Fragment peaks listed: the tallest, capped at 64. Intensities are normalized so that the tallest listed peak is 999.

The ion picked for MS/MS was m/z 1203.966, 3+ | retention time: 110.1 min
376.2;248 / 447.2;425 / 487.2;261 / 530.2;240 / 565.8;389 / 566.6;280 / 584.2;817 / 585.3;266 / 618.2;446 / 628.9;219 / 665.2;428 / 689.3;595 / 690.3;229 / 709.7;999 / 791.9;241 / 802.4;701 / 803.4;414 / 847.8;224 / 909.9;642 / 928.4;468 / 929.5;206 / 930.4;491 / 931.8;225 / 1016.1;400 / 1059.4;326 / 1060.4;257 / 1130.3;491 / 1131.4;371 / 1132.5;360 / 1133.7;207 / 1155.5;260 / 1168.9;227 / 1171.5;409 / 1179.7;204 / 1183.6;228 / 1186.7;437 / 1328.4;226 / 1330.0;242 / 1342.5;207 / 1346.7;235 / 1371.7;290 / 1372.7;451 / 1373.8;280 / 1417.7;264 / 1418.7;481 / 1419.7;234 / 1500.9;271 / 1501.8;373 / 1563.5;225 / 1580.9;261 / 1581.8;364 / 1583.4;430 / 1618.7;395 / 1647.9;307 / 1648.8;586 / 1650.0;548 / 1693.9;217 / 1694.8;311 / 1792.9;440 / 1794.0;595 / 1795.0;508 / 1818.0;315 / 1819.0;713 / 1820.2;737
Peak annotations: y1 (376.2) | y2 (447.2) | y3 (584.2) | y6 (928.4) | y8 (1155.5) | y9²⁺ (628.9) | y10 (1371.7) | y11 (1500.9) | y14 (1818.0) | y14²⁺ (909.9) | b3 (487.2) | b4 (618.2) | b5 (689.3) | b6 (802.4) | b7 (930.4) | b8 (1059.4) | b8²⁺ (530.2) | b11 (1346.7) | b12 (1417.7) | b14 (1693.9) | b14²⁺ (847.8) | b15 (1792.9) | y3 iso1 (585.3) | b5 iso1 (690.3) | b6 iso1 (803.4) | y6 iso1 (929.5) | b8 iso1 (1060.4) | b15 iso1 (1794.0)
Sequence: (+229.16)-SAVMALQEASEAYLVGLFEDTNLC(+57.02)AIHAK(+229.16) (prob. 99%)
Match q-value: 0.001
Observed mass: 3608.876 Da
Order not shown by the fragments: S1-V3, A9-E11, Y13-L14, G16-F18, N22-L23, C24-I26

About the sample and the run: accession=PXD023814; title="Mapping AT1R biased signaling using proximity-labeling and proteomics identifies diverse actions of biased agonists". Source organism: Homo sapiens. Sample details: material: cells (streptavidin-enriched proximity-labeled proteins); genotype: doxycycline-inducible AT1R-APEX overexpression; extract: biotin-streptavidin enrichment; method: TMT multiplexed labeling, Orbitrap. Enzyme: trypsin. The fragmentation method was CID. Low-resolution MS/MS; allow 0.5 m/z on fragment masses.